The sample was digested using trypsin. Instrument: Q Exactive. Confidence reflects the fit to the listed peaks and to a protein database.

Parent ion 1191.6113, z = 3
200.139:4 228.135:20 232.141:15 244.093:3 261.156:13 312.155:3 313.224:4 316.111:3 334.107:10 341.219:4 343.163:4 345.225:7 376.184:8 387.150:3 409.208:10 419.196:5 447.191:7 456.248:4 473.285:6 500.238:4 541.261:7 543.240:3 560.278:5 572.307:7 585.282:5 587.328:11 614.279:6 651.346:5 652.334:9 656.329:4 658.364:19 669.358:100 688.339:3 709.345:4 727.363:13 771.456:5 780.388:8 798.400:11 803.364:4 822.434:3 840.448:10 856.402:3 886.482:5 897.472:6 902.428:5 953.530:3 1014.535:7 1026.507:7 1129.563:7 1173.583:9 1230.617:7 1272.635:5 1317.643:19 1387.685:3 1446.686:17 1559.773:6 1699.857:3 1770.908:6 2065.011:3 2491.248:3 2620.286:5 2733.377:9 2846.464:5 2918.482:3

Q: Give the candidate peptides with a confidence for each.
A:
* GGIIDEAALLEALENGHVAGAALDVFEVEPPVDNK [0.99]

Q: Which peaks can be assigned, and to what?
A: 200.139 = a3; 228.135 = b3; 244.093 = EN internal; 261.156 = y2; 312.155 = PVD internal; 313.224 = a4; 341.219 = b4; 376.184 = y3; 387.150 = DEAA internal; 409.208 = PPVD internal; 456.248 = b5; 572.307 = y5; 585.282 = b6; 651.346 = y6-H2O; 652.334 = y6-NH3; 656.329 = b7; 669.358 = y6; 709.345 = b8-H2O; 727.363 = b8; 780.388 = y7-H2O; 798.400 = y7; 822.434 = b9-H2O; 840.448 = b9; 897.472 = y8; 953.530 = b10; 1026.507 = y9; 1173.583 = y10; 1387.685 = y12; 1699.857 = y16; 1770.908 = y17; 2491.248 = y24; 2620.286 = y25; 2733.377 = y26; 2846.464 = y27

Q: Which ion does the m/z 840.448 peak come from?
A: The peak at m/z 840.448 is assigned to b9, which represents the first 9 residues (GGIIDEAAL), charge 1+.

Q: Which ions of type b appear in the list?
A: b3, b4, b5, b6, b7, b8, b9 and b10.

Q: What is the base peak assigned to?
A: m/z 669.358, ion y6, the last 6 residues (PPVDNK), charge 1+.

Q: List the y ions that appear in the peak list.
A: y2, y3, y5, y6, y7, y8, y9, y10, y12, y16, y17, y24, y25, y26 and y27.